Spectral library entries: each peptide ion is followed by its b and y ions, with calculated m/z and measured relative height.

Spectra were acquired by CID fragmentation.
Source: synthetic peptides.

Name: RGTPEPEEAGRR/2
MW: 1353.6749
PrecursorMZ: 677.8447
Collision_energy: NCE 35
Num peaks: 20
214.130 1 b2
315.178 2 b3
407.712 1 y7²⁺
459.279 11 y4
512.738 1 b10²⁺
520.760 4 y9²⁺
541.273 40 b5
571.283 4 y10²⁺
588.321 12 y5
590.789 22 b11²⁺
599.794 100 y11²⁺
767.368 25 b7
814.417 25 y7
896.411 15 b8
967.448 1 b9
1024.469 8 b10
1040.512 1 y9
1141.560 4 y10
1180.571 84 b11
1198.581 5 y11

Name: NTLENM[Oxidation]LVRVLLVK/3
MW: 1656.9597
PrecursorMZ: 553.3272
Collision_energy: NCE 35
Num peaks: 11
216.098 9 b2
329.182 4 b3
364.263 2 y6²⁺
413.797 4 y7²⁺
458.225 4 b4
470.339 2 y8²⁺
544.282 11 b9²⁺
600.878 11 y10²⁺
665.400 57 y11²⁺
721.942 100 y12²⁺
772.466 4 y13²⁺

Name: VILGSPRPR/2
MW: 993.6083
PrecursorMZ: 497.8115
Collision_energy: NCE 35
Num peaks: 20
175.119 10 y1
213.160 34 b2
263.166 5 y4²⁺
272.172 23 y2
306.682 23 y5²⁺
326.244 8 b3
335.193 12 y6²⁺
383.265 9 b4
391.735 100 y7²⁺
410.756 3 b8²⁺
428.273 1 y3
448.277 43 y8²⁺
470.297 15 b5
525.326 33 y4
612.358 11 y5
669.379 52 y6
723.451 21 b7
782.463 65 y7
820.504 7 b8
895.547 2 y8

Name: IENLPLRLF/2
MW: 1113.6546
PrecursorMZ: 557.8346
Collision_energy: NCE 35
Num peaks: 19
166.086 13 y1
243.134 9 b2
279.170 12 y2
323.208 2 y5²⁺
357.177 9 b3
418.753 3 b7²⁺
435.271 5 y3
436.771 3 y7²⁺
470.261 24 b4
475.295 38 b8²⁺
501.293 15 y8²⁺
548.355 100 y4
645.408 43 y5
680.398 5 b6
758.492 4 y6
836.499 9 b7
872.535 17 y7
949.583 17 b8
1001.578 2 y8

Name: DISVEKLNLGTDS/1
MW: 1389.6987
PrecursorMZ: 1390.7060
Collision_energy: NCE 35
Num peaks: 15
544.261 7 b5
606.273 2 y6
672.356 7 b6
719.357 3 y7
785.440 58 b7
847.452 23 y8
899.483 32 b8
976.495 17 y9
1012.567 59 b9
1069.589 10 b10
1075.563 6 y10
1162.595 18 y11
1170.636 19 b11
1275.679 34 y12
1285.663 100 b12

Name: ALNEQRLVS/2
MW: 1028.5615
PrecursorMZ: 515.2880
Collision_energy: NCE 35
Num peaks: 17
185.128 3 b2
205.118 12 y2
299.171 1 b3
356.690 4 b6²⁺
413.233 30 b7²⁺
423.227 6 y7²⁺
428.214 3 b4
462.767 100 b8²⁺
474.303 5 y4
479.769 2 y8²⁺
556.273 1 b5
602.362 4 y5
712.374 4 b6
731.405 3 y6
825.458 20 b7
845.448 7 y7
924.526 2 b8

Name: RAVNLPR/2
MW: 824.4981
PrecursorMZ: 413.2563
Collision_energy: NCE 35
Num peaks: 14
175.119 28 y1
228.146 4 b2
272.172 17 y2
299.687 5 y5²⁺
326.200 3 b6²⁺
327.214 8 b3
335.206 1 y6²⁺
385.256 53 y3
441.257 27 b4
499.299 22 y4
554.341 100 b5
598.367 33 y5
651.394 22 b6
669.404 66 y6

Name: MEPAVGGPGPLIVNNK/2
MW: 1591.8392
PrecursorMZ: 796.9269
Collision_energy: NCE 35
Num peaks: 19
261.090 1 b2
358.143 1 b3
375.199 3 y3
429.180 2 b4
474.267 6 y4
528.249 7 b5
582.840 2 y12²⁺
585.270 4 b6
587.351 2 y5
642.292 5 b7
666.885 100 y14²⁺
951.562 9 y9
1006.503 1 b11
1008.584 8 y10
1065.605 26 y11
1119.587 7 b12
1164.674 4 y12
1218.655 5 b13
1332.698 3 b14

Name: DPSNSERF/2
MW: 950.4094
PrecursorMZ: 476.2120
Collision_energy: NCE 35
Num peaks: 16
166.086 25 y1
213.087 47 b2
300.119 39 b3
322.187 26 y2
326.656 2 y5²⁺
370.172 28 y6²⁺
393.672 77 b7²⁺
414.162 26 b4
418.698 100 y7²⁺
451.230 39 y3
501.194 23 b5
538.262 98 y4
630.237 7 b6
652.305 79 y5
739.337 86 y6
786.338 21 b7

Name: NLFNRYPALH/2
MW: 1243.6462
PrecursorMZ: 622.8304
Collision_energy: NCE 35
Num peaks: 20
228.134 4 b2
269.161 10 y2
340.198 4 y3
375.203 6 b3
435.733 1 y7²⁺
437.251 21 y4
488.754 2 b8²⁺
489.246 2 b4
509.267 21 y8²⁺
545.296 4 b9²⁺
565.809 5 y9²⁺
600.314 21 y5
645.347 11 b5
756.415 5 y6
808.410 28 b6
870.458 15 y7
905.463 2 b7
976.500 19 b8
1017.526 18 y8
1089.584 100 b9